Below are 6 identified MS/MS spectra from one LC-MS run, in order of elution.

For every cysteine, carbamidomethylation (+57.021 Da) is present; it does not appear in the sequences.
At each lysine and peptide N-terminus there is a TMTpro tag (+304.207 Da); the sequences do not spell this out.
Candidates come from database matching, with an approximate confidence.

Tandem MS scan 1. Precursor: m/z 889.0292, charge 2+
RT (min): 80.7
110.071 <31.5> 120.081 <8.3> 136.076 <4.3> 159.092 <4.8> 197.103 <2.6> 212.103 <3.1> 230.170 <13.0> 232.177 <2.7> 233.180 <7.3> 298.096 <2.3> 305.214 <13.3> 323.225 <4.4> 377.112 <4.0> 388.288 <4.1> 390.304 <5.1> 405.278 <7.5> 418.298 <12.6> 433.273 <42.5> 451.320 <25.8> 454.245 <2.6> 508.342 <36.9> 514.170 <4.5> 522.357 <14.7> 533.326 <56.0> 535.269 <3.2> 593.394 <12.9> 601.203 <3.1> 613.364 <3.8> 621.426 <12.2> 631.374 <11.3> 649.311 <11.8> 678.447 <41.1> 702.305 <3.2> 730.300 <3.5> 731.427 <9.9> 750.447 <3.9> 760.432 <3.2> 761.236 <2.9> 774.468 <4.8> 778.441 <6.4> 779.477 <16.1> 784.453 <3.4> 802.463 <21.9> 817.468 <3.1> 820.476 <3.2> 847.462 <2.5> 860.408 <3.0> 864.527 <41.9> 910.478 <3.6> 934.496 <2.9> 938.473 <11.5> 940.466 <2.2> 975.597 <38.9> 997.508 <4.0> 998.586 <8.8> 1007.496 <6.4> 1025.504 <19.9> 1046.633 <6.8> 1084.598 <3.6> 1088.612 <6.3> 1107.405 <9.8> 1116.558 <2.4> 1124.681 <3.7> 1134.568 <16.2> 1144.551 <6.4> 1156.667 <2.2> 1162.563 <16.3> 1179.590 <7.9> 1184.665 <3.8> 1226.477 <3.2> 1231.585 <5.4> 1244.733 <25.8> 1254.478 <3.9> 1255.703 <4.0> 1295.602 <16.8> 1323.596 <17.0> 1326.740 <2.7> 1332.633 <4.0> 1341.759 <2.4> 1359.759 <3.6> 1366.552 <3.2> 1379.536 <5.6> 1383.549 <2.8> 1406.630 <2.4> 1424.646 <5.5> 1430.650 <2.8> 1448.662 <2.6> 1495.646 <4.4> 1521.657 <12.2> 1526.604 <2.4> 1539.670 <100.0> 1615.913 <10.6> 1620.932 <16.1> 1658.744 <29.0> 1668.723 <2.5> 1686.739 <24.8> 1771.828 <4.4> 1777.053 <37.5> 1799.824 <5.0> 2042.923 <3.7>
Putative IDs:
  LDPTAPVWAAK, very high
Monoisotopic mass: 1776.0431 Da
Protein's organism: Rattus norvegicus
Interpreted peaks: 451.320 y1, 522.357 y2, 593.394 y3, 779.477 y4, 975.597 y6, 1046.633 y7, 1244.733 y9, 1359.759 y10, 418.298 b1, 533.326 b2, 731.427 b4, 802.463 b5, 998.586 b7, 1184.665 b8, 1255.703 b9, 1326.740 b10, 1341.759 y10-H2O, 784.453 b5-H2O, 390.304 a1, 774.468 a5, 1156.667 a8, 1777.053 prec, 454.245 internal APVW, 159.092 imm(W), 305.214 tag ion
Probable co-eluting peptide: QPTFCSHCTDFIWGIGK [z=3] - 508.342 y2, 621.426 y3, 631.374 b3, 678.447 y4, 778.441 b4, 864.527 y5, 938.473 b5, 1025.504 b6, 1124.681 y7, 1162.563 b7

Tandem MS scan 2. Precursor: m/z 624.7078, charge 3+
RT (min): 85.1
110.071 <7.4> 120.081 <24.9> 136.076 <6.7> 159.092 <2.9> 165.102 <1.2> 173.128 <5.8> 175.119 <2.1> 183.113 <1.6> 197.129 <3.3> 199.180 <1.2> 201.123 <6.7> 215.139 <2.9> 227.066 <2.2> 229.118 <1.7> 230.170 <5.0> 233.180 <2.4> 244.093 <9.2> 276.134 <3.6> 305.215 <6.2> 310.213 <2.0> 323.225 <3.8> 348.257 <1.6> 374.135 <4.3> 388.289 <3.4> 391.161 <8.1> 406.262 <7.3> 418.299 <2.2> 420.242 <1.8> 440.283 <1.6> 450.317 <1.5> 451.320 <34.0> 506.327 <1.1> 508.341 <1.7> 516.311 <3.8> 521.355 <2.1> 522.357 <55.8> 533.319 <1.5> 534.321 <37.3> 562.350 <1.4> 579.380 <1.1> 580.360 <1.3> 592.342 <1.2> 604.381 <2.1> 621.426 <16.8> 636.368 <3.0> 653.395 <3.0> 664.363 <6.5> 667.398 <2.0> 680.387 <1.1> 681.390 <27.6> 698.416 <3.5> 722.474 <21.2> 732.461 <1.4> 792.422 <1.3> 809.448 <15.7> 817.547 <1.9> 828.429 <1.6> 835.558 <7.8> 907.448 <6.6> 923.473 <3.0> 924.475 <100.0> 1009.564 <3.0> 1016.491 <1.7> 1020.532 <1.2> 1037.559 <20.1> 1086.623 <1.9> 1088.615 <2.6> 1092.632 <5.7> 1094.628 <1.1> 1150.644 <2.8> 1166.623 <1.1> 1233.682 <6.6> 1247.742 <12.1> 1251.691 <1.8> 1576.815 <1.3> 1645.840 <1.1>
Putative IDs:
  TQFQDILTVAK, very high
Monoisotopic mass: 1871.1013 Da
Protein's organism: Rattus norvegicus
Interpreted peaks: 451.320 y1, 522.357 y2, 621.426 y3, 722.474 y4, 835.558 y5, 406.262 b1, 534.321 b2, 681.390 b3, 809.448 b4, 924.475 b5, 1037.559 b6, 1150.644 b7, 1251.691 b8, 817.547 y5-H2O, 516.311 b2-H2O, 664.363 b3-NH3, 792.422 b4-NH3, 907.448 b5-NH3, 1020.532 b6-NH3, 1233.682 b8-H2O, 506.327 a2, 653.395 a3, 1009.564 a6, 173.128 internal TV-CO, 183.113 internal TV-H2O, 197.129 internal LT-H2O, 201.123 internal TV, 215.139 internal LT, 229.118 internal DI, 244.093 internal QD, 276.134 internal QF, 391.161 internal FQD, 120.081 imm(F), 305.215 tag ion

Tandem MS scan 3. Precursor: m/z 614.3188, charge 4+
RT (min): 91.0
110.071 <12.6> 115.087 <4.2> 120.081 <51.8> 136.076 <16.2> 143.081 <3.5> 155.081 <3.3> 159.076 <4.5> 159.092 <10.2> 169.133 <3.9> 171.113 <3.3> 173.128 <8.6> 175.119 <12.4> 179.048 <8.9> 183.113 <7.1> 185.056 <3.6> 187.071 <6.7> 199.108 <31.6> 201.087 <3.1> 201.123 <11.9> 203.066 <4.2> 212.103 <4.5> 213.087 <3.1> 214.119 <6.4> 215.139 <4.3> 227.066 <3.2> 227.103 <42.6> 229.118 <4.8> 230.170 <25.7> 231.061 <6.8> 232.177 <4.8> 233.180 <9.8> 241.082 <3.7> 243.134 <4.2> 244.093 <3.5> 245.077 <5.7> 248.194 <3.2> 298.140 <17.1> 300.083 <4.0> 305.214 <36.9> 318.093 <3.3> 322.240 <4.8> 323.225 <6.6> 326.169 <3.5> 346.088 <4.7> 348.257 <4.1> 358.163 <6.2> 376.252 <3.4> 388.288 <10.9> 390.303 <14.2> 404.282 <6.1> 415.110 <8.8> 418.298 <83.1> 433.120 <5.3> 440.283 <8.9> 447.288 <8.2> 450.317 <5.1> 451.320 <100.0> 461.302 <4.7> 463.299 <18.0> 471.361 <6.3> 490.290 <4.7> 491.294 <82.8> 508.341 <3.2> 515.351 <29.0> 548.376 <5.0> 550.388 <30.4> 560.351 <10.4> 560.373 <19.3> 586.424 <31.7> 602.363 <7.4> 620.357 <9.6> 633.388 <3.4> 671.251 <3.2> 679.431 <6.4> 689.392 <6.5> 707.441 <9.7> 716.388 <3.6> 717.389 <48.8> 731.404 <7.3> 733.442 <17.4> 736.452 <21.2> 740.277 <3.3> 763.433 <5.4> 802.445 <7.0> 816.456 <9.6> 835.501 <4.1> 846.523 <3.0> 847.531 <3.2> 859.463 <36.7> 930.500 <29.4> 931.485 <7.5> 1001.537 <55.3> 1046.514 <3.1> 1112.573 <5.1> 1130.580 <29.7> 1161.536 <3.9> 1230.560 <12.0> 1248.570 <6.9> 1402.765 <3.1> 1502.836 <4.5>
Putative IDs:
  WPEVDDDSIEDLGEVK, very high
Monoisotopic mass: 2453.2459 Da
Interpreted peaks: 451.320 y1, 550.388 y2, 679.431 y3, 736.452 y4, 491.294 b1, 717.389 b3, 816.456 b4, 931.485 b5, 1046.514 b6, 1161.536 b7, 1248.570 b8, 1230.560 b8-H2O, 463.299 a1, 560.351 a2, 689.392 a3, 300.083 internal DDS-H2O, 318.093 internal DDS, 326.169 internal PEV, 346.088 internal DDD, 358.163 internal IED, 433.120 internal DDDS, 671.251 internal PEVDDD, 159.092 imm(W), 305.214 tag ion

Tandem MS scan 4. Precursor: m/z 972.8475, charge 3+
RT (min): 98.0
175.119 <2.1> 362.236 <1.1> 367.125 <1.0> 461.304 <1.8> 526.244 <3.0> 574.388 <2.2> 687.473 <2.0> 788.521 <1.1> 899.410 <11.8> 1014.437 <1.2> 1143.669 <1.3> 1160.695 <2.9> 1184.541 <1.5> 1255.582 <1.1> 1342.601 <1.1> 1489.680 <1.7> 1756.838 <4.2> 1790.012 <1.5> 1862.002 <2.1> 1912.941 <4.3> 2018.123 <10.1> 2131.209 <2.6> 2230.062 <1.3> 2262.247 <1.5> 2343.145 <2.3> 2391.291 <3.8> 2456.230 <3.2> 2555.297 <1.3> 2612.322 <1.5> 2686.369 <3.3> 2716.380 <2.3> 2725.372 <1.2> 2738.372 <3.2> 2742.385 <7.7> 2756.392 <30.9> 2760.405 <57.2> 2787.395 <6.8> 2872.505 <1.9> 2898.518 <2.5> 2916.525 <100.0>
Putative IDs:
  GVILTSERPGIFSAGLDLMEMYGR, very high
Monoisotopic mass: 2915.5210 Da
Protein's organism: Rattus norvegicus
Interpreted peaks: 175.119 y1, 526.244 y4, 899.410 y7, 1014.437 y8, 1184.541 y10, 1255.582 y11, 1342.601 y12, 1489.680 y13, 1756.838 y16, 1912.941 y17, 2230.062 y20, 2343.145 y21, 2456.230 y22, 2555.297 y23, 362.236 b1, 461.304 b2, 574.388 b3, 687.473 b4, 788.521 b5, 1160.695 b8, 1790.012 b15, 2018.123 b17, 2131.209 b18, 2262.247 b19, 2391.291 b20, 1143.669 b8-NH3, 2725.372 b23-NH3, 2916.525 prec

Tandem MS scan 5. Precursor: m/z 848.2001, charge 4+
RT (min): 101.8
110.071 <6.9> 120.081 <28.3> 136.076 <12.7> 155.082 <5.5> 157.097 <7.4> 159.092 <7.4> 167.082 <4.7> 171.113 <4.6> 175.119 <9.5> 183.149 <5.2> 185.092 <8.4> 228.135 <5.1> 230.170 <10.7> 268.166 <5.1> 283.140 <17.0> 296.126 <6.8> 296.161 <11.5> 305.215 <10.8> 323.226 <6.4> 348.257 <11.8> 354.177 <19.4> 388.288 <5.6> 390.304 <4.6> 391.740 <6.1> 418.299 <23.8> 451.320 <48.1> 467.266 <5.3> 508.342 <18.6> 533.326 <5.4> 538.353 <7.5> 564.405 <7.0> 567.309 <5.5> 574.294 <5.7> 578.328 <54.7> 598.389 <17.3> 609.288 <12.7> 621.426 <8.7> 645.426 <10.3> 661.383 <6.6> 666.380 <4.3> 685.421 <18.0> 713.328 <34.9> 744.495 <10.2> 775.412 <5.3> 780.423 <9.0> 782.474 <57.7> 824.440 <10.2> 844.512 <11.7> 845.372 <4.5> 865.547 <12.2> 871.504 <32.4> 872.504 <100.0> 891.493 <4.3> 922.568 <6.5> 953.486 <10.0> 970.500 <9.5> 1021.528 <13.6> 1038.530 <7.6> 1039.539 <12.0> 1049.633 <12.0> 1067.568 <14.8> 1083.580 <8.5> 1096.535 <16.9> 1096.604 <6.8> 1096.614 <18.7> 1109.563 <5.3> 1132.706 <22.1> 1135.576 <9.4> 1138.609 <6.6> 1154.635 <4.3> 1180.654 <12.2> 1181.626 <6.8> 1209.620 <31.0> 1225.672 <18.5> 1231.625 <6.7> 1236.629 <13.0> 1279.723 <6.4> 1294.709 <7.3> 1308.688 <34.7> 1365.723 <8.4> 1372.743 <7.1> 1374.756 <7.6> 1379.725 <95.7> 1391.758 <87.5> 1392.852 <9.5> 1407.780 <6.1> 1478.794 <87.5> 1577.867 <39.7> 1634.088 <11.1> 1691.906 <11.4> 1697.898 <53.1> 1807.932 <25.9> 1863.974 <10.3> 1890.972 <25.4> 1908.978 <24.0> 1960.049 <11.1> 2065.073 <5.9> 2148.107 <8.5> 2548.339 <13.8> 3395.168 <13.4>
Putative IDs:
  LCPPVPGQALMDMVVSPPTPSEPSFK, high
Monoisotopic mass: 3388.7730 Da
Protein's organism: Rattus norvegicus
Interpreted peaks: 451.320 y1, 598.389 y2, 685.421 y3, 782.474 y4, 391.740 y4++, 418.299 b1, 578.328 b2, 871.504 b5, 1372.743 y10-H2O, 780.423 y12-NH3++, 2148.107 y17-H2O, 390.304 a1, 120.081 imm(F), 305.215 tag ion
Probable co-eluting peptide: FDVNTSAVQVLIEHIGNLDR [z=3] - 175.119 y1, 567.309 b2, 574.294 y5, 666.380 b3, 824.440 y7, 953.486 y8, 1039.539 b7, 1138.609 b8

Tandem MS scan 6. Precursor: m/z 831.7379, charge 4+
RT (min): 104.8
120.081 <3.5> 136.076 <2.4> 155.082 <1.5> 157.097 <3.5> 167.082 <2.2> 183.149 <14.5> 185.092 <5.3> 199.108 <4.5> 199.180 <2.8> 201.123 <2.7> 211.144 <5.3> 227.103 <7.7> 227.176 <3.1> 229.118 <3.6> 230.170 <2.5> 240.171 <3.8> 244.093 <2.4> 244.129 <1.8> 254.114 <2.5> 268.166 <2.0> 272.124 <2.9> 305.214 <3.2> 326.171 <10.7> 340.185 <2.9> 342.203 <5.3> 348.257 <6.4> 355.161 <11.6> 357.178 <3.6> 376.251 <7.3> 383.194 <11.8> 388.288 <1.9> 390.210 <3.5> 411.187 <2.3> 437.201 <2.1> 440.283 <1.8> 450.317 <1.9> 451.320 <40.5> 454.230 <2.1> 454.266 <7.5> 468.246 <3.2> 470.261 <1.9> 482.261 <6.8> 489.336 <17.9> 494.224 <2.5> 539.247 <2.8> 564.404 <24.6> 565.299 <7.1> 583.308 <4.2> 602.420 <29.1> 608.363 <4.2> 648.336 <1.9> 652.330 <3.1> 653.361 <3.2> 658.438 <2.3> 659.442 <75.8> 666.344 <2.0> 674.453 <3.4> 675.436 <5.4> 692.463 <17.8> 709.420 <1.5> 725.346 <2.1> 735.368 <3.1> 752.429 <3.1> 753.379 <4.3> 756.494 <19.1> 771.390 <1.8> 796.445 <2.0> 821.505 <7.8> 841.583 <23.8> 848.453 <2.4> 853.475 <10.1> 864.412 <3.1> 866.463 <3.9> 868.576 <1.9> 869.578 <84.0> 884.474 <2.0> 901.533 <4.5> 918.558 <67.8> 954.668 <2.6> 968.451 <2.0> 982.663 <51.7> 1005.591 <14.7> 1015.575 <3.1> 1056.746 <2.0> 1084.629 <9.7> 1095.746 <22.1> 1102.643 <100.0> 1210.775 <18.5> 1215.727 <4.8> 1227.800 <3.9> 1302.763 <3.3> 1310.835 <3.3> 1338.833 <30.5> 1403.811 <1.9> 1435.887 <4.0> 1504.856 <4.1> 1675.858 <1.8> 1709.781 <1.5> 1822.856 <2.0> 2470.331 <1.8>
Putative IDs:
  AILGPILLDQPLDGVTTSLPSPEQLK, very high
Monoisotopic mass: 3322.9249 Da
Protein's organism: Rattus norvegicus
Interpreted peaks: 451.320 y1, 564.404 y2, 692.463 y3, 821.505 y4, 918.558 y5, 1005.591 y6, 1102.643 y7, 1215.727 y8, 608.363 y8++, 1302.763 y9, 1403.811 y10, 1504.856 y11, 376.251 b1, 489.336 b2, 602.420 b3, 659.442 b4, 756.494 b5, 869.578 b6, 982.663 b7, 1095.746 b8, 1210.775 b9, 1338.833 b10, 1435.887 b11, 674.453 y3-H2O, 675.436 y3-NH3, 901.533 y5-NH3, 1084.629 y7-H2O, 348.257 a1, 841.583 a6, 954.668 a7, 1310.835 a10, 155.082 internal GP, 157.097 internal GV, 167.082 internal PS-H2O, 183.149 internal PI-CO, 185.092 internal PS, 199.108 internal PE-CO, 199.180 internal IL-CO, 201.123 internal VT, 211.144 internal PI, 227.103 internal PE, 227.176 internal IL, 229.118 internal LD, 244.093 internal DQ, 268.166 internal LGP, 272.124 internal DGV, 326.171 internal PLD, 342.203 internal LLD, 355.161 internal PEQ, 357.178 internal LDQ, 383.194 internal PLDG, 411.187 internal PSPE, 454.230 internal LDQP, 468.246 internal PEQL, 470.261 internal LLDQ, 482.261 internal PLDGV, 539.247 internal PSPEQ, 583.308 internal PLDGVT, 652.330 internal PSPEQL, 305.214 tag ion

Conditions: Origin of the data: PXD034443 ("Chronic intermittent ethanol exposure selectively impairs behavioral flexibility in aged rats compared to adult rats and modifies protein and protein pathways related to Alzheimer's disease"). The sample was taken from Rattus norvegicus. Sample conditions: material: hippocampus; time: young adult (8 weeks old at start); tmt mix: ethanol gavage and water gavage rats; fraction: 12. Protease used: trypsin. Instrument for these spectra: Q Exactive HF.